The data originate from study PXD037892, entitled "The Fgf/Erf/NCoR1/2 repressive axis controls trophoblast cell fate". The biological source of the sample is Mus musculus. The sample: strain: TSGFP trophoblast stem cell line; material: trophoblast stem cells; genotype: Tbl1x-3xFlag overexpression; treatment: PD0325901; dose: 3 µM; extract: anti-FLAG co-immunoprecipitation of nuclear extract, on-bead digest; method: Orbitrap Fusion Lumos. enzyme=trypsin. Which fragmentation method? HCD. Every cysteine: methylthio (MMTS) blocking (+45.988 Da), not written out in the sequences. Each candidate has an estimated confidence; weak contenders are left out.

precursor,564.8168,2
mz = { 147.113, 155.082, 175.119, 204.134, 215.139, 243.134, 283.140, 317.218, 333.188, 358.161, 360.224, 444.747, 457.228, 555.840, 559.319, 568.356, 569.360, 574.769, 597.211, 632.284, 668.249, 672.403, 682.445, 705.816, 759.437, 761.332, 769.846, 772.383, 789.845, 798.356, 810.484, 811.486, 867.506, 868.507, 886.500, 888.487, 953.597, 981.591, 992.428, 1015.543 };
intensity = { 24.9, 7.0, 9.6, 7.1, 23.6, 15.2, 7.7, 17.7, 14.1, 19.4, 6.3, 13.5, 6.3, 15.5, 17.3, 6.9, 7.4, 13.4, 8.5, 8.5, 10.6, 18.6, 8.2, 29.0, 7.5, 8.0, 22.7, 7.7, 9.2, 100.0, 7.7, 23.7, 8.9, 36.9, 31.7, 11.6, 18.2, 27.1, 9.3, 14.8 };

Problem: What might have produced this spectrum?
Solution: IEDVIAQGVGK 99%

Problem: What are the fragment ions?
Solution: y1 (147.113) | y2 (204.134) | a2 (215.139) | b2 (243.134) | b3 (358.161) | y4 (360.224) | b4 (457.228) | y6 (559.319) | y7 (672.403) | y9 (886.500) | y10 (1015.543)

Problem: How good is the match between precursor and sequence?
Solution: The error is +0.4 ppm, given a calculated m/z of 564.8166.

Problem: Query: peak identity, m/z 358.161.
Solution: m/z 358.161, ion b3, the first 3 residues (IED), charge 1+.

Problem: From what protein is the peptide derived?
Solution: Large ribosomal subunit protein P2 (Rplp2, P99027), residues 51 to 61 (not unique: other genes encoding it, 1).

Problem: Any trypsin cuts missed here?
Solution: Zero.